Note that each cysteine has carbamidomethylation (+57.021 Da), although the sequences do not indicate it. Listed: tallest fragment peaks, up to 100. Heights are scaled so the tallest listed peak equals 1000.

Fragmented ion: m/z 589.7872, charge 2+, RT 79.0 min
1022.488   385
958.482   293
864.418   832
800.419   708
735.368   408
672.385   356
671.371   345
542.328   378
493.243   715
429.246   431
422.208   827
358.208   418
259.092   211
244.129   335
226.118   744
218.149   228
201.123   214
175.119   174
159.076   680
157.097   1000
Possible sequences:
1) GVSAEELAGM(ox)AK - confident, 99%
Monoisotopic mass: 1177.5649 Da; Precursor mass error: -4.3 ppm; Share of listed intensity explained: 95%; Backbone bonds with an ion: 7 of 11; Order taken from the database: G1-V2, E6-L7, G9-M10, A11-K12
Peak labels:
mz,ion
157.097,b2
159.076,internal SA
201.123,y2-NH3
218.149,y2
226.118,b3-H2O
244.129,b3
259.092,internal EE
358.208,y4-CH4SO
422.208,y4
429.246,y5-CH4SO
493.243,y5
542.328,y6-CH4SO
671.371,y7-CH4SO
735.368,y7
800.419,y8-CH4SO
864.418,y8
958.482,y10-CH4SO
1022.488,y10

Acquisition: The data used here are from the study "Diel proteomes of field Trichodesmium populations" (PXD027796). Sample details: organism: Trichodesmium; material: colonies of mixed morphology; setting: open ocean surface, subtropical Atlantic; extract: SDS protein extract, tryptic digest. Digestion was done with trypsin. Spectra were acquired on Q Exactive HF.